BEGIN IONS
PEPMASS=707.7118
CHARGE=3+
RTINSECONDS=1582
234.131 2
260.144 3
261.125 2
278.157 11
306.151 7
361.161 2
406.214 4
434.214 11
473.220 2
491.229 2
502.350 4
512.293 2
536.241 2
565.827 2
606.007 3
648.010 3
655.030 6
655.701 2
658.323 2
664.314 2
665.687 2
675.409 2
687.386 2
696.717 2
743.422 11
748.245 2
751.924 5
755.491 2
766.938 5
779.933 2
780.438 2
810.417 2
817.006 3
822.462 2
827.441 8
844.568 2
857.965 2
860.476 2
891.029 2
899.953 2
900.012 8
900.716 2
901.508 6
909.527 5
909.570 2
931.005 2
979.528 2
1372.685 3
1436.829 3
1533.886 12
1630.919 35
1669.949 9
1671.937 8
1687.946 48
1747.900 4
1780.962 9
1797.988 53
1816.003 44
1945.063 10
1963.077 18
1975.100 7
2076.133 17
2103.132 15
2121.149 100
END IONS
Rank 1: [Carbamidomethyl]-TFQGPPHGIQVERDKLNK
Confidence in the match: 0.35
Neutral mass: 2120.114 Da
Peak assignments:
- y4, 502.350
- y12, 1436.829
- y13, 1533.886
- y14, 1630.919
- y15, 1687.946
- y16, 1816.003
- y16^3, 606.007
- y17, 1963.077
- y17^3, 655.030
- b2, 306.151
- b3, 434.214
- b4, 491.229
- b14^2, 810.417
- b15, 1747.900
- b16^2, 931.005
- y15-18, 1669.949
- y16-18, 1797.988
- y17-18, 1945.063
- b4-18, 473.220
- a2, 278.157
- a3, 406.214
- p, 2121.149

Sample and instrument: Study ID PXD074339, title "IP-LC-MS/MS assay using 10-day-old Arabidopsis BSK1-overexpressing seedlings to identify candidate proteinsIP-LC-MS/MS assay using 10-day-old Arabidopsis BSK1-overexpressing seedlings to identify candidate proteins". Sample: Arabidopsis thaliana. Experimental condition: material: seedlings; time: 10 days; extract: anti-GFP immunoprecipitation. Peptides were generated by digestion with trypsin. The instrument was timsTOF Pro, and the fragmentation method was CID.